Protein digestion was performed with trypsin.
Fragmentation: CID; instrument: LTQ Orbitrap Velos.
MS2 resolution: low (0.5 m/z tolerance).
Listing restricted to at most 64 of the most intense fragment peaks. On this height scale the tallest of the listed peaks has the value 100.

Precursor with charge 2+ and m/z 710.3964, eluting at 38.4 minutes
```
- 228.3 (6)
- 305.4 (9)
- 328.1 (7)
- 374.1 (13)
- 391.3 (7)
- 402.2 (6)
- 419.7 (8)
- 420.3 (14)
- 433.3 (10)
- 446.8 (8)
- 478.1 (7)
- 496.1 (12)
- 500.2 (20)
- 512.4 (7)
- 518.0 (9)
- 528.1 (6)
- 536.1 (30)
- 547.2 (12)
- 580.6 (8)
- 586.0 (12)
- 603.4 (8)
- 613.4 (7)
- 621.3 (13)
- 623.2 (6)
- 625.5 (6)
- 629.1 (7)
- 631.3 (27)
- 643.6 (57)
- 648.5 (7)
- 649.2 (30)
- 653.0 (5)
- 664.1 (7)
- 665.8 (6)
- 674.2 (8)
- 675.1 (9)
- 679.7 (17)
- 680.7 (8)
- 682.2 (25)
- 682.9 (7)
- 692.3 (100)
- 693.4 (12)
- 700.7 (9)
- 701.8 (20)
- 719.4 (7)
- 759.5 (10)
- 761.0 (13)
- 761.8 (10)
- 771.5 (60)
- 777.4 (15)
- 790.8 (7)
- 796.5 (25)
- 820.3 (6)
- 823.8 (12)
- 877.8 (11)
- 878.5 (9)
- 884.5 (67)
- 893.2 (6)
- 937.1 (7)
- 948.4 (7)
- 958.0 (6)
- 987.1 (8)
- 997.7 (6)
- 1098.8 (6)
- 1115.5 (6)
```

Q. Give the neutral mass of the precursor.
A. Multiplying (m/z − 1.00728) by 2 gives a neutral mass of 1418.778 Da.

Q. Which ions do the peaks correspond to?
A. y9 at 884.5, y8 at 771.5, y7 at 643.6, b6 at 649.2, b5 at 536.1, b6-H2O or y12++ at 631.3, b7 at 777.4, a6 at 621.3, b7-H2O at 759.5, y5 at 433.3, y3 at 305.4, y13++ at 675.1, y10 at 997.7, b11 at 1115.5

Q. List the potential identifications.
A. ASYTLIQPIGAASK
Estimated confidence: firm

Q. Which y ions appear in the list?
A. y3, y5, y7, y8, y9, y10 and y13.

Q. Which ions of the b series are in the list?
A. b5, b6, b7 and b11.